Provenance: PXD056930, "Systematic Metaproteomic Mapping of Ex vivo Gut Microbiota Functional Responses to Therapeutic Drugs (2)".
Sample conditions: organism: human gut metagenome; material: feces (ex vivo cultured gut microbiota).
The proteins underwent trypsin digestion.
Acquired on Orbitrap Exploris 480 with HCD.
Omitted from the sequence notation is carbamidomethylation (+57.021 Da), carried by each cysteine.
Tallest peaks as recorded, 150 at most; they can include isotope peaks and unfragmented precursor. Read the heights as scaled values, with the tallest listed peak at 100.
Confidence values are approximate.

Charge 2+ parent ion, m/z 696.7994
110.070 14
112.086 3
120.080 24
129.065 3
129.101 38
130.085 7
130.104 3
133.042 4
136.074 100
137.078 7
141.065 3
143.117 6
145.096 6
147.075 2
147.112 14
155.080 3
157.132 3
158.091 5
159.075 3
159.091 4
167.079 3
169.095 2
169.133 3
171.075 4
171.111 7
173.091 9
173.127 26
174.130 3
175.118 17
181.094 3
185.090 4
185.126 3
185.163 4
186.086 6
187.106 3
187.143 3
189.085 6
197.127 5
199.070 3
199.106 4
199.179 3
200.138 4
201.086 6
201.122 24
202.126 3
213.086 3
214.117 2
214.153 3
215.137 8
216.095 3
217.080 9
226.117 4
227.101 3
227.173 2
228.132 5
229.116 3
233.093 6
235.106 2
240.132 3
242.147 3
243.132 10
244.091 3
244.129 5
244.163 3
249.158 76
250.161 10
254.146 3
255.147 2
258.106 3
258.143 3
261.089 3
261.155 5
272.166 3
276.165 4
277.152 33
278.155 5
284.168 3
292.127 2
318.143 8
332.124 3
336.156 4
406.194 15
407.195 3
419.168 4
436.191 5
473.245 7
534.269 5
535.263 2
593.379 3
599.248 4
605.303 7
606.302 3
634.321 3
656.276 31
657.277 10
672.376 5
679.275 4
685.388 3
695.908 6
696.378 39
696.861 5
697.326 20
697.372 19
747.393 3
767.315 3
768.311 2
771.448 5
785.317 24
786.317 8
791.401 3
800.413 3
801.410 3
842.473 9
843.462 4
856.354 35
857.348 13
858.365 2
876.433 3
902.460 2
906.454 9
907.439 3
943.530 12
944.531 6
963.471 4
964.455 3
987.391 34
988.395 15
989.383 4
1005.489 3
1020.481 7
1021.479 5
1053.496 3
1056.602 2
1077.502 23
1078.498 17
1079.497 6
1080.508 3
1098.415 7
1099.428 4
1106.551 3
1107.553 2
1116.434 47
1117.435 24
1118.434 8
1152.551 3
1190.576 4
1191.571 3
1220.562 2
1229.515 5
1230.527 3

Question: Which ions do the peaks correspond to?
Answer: 175.118: y1 | 276.165: y2 | 436.191: y3 | 599.248: y4 | 656.276: y5 | 785.317: y6 | 856.354: y7 | 987.391: y8 | 1116.434: y9 | 1229.515: y10 | 277.152: b2 | 406.194: b3 | 158.091: y1-NH3 | 419.168: y3-NH3 | 767.315: y6-H2O | 1098.415: y9-H2O | 249.158: a2 | 173.091: AE-CO internal | 201.086: AE internal | 215.137: LE-CO internal | 233.093: EM-CO internal | 243.132: LE internal | 258.106: AEG internal | 261.089: EM internal | 332.124: EMA internal | 112.086: R-NH3 immonium | 133.042: C(cam) immonium | 136.074: Y immonium | 137.078: Y immonium isotope | 250.161: a2 isotope | 278.155: b2 isotope | 407.195: b3 isotope | 657.277: y5 isotope | 768.311: y6-H2O isotope | 786.317: y6 isotope | 988.395: y8 isotope | 1099.428: y9-H2O isotope | 1117.435: y9 isotope | 1118.434: y9 2nd isotope | 1230.527: y10 isotope

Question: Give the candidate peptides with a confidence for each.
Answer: YLEMAEGYCTR
Confidence: 99%